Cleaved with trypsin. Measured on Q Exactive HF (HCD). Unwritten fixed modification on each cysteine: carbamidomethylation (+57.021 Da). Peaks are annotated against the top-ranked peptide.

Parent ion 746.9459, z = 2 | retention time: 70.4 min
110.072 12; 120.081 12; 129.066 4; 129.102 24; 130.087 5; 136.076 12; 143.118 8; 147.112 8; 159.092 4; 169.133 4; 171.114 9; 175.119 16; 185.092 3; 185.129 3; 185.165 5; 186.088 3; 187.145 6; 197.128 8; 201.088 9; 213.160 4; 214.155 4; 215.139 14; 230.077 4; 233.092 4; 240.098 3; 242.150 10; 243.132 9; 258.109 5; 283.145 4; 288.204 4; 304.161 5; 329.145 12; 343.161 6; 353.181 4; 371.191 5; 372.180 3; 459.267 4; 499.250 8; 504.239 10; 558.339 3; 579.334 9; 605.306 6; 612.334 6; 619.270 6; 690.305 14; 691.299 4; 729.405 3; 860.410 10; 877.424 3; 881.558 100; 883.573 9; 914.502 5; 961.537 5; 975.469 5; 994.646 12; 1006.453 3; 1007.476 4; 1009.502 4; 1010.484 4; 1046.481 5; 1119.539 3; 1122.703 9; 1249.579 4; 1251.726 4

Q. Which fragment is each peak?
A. y1 +R (175.12); y4 +QGV (459.27); y5 +V (558.34); y8 +PLL (881.56); y9 +I (994.65); y10 +Q (1122.70); y11 +E (1251.73); b2 +AV (171.11); b3 +A (242.15); b4 +E (371.19); b5 +Q (499.25); b6 +I (612.33); b4-H2O (353.18); a2 (143.12); a3 (214.16); internal AEQ (329.15)

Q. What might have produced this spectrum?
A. AVAEQIPLLVQGVR (secure)

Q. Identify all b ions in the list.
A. b2, b3, b4, b5 and b6.

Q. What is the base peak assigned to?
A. It is y8 at m/z 881.558: the last 8 residues (PLLVQGVR), charge 1+.

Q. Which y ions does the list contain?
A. y1, y4, y5, y8, y9, y10 and y11.